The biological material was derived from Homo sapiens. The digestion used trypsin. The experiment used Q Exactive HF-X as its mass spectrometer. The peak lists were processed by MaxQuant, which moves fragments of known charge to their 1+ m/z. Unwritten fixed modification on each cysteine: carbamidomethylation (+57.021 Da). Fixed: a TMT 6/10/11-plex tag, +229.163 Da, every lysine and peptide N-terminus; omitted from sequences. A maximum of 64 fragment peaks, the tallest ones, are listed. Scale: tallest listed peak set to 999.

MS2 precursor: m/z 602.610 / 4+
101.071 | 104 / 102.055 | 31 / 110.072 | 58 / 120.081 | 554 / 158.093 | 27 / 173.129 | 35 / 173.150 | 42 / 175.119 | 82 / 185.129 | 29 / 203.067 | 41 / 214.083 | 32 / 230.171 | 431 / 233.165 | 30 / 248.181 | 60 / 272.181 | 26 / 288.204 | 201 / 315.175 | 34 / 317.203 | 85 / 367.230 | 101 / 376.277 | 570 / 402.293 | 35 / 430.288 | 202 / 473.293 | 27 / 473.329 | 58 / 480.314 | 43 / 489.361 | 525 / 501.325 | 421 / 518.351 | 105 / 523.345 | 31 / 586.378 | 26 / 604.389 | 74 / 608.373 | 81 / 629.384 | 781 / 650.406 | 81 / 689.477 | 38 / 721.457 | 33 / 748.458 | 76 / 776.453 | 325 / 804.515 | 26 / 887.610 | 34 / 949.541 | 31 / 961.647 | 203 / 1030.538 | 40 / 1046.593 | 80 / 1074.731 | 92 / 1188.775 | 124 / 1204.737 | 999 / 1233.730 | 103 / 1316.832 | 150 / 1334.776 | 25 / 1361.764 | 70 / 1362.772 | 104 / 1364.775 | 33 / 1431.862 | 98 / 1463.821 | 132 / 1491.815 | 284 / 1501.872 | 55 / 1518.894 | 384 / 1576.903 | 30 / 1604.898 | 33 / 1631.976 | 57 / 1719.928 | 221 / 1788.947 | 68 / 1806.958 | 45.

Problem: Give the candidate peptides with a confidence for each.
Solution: SLAQFISDQNIKDLK
Est. probability: 99%
Also possible: none close

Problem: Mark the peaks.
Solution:
101.071,Q immonium
120.081,F immonium
185.129,internal-LA
203.067,internal-SD
230.171,whole tag
317.203,b1
376.277,y1
402.293,a2
430.288,b2
473.293,internal-KD
473.329,a3
489.361,y2
501.325,b3
586.378,y3-H2O
604.389,y3
629.384,b4
650.406,y7-NH3²⁺
748.458,a5
776.453,b5
961.647,y4
1074.731,y5
1188.775,y6
1316.832,y7
1431.862,y8
1501.872,y9-NH3
1518.894,y9
1631.976,y10

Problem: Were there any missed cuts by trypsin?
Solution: 1, located after K12.

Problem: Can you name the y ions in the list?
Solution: y1, y2, y3, y4, y5, y6, y7, y8, y9 and y10.

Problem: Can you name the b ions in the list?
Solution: b1, b2, b3, b4 and b5.